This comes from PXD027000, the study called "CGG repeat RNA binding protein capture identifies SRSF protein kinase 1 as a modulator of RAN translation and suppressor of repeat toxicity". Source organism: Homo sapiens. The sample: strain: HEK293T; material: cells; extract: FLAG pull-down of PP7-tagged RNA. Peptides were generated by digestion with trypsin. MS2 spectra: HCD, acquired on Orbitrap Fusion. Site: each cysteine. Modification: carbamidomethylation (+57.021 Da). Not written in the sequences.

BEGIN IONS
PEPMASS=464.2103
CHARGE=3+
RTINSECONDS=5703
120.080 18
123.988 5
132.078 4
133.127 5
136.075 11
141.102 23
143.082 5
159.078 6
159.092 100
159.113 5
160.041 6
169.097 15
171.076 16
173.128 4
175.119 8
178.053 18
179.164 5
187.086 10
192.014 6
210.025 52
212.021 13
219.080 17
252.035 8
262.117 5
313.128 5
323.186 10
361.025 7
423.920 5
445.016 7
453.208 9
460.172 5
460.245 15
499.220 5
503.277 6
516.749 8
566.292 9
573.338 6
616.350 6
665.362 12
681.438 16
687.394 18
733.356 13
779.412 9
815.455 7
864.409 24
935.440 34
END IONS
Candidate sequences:
#1 DGWPAMCIHGDK[Label:2H(4)]	very strong, 99%
Modifications: a SILAC label on K12 | Chemical formula: C59H83[2H]4N17O18S2 | Monoisotopic mass: 1389.6107 Da | Intensity explained: 37% | Bond coverage: 7 of 11 | Organism: Homo sapiens | Observed mass: 1389.609 Da | Order taken from the database: D1-W3, G10-K12
What each peak is: 133.127 y(1)-H2O+, 159.092 imm. W, 323.186 y(3)+, 460.172 int PAMC, 460.245 y(4)+, 516.749 y(9)++, 573.338 y(5)+, 733.356 y(6)+, 864.409 y(7)+, 935.440 y(8)+